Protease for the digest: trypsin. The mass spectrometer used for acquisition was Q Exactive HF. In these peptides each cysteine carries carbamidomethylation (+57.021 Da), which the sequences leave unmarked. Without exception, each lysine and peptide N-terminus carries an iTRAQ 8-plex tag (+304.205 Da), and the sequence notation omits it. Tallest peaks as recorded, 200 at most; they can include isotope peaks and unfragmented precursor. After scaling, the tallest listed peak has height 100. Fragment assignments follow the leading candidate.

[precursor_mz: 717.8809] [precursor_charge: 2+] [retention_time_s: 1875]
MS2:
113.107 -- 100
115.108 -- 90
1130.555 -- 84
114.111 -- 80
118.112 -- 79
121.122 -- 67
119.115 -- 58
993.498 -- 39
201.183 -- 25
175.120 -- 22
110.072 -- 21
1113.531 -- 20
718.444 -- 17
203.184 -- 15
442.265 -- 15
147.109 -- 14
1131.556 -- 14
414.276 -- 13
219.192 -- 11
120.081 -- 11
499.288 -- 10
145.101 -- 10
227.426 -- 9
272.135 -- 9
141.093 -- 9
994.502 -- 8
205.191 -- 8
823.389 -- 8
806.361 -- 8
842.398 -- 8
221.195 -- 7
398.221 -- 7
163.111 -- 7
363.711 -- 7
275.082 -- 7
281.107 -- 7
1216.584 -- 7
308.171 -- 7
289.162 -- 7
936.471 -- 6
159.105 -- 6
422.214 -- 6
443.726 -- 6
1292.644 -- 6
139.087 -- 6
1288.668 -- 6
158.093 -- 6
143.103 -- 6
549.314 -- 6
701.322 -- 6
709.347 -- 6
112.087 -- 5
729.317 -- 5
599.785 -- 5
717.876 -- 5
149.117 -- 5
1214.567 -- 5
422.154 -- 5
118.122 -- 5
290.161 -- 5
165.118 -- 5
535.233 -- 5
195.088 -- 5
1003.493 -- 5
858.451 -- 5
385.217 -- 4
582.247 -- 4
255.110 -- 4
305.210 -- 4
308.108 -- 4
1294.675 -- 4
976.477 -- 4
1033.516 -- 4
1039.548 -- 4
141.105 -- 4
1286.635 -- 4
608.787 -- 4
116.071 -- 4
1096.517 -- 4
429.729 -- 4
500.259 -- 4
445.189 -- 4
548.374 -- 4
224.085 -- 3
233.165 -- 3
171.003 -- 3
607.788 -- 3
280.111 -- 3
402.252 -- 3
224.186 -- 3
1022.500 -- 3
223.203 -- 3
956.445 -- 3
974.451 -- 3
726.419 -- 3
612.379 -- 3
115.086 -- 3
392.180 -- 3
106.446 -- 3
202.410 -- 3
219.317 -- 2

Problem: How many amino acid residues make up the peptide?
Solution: Length: 9 residues.

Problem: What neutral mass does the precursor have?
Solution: It is 1433.747 Da, since (m/z − 1.00728) × 2 gives that value.

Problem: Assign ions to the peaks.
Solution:
- y1 +R, 175.120
- y2 +N, 289.162
- y3 +I, 402.252
- y4 +F, 549.314
- y5 +C, 709.347
- y6 +N, 823.389
- y7 +I, 936.471
- y8 +G, 993.498
- b1 +H, 442.265
- b2 +G, 499.288
- b3 +I, 612.379
- b4 +N, 726.419
- b4^2, 363.711
- b5^2 +C, 443.726
- b6 +F, 1033.516
- y1-NH3, 158.093
- y2-NH3, 272.135
- y3-NH3, 385.217
- y6-NH3, 806.361
- y8-NH3, 976.477
- a1, 414.276
- internal-GINC, 445.189
- internal-INCF, 535.233
- H immonium, 110.072
- R-NH3 immonium, 112.087
- tag ion, 305.210
- reporter ion, 113.107
- reporter ion, 114.111
- reporter ion, 115.108
- reporter ion, 118.112
- reporter ion, 118.122
- reporter ion, 119.115
- reporter ion, 121.122
- y8 M+1, 994.502

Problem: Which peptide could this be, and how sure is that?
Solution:
1) HGINCFINR, 0.99

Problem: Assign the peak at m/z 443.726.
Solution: The ion at m/z 443.726 is b5^2, corresponding to the first 5 residues (HGINC), charge 2+.

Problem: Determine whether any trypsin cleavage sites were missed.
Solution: None were missed.

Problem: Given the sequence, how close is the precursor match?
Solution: Calculated m/z 717.8825 implies an error of -2.2 ppm.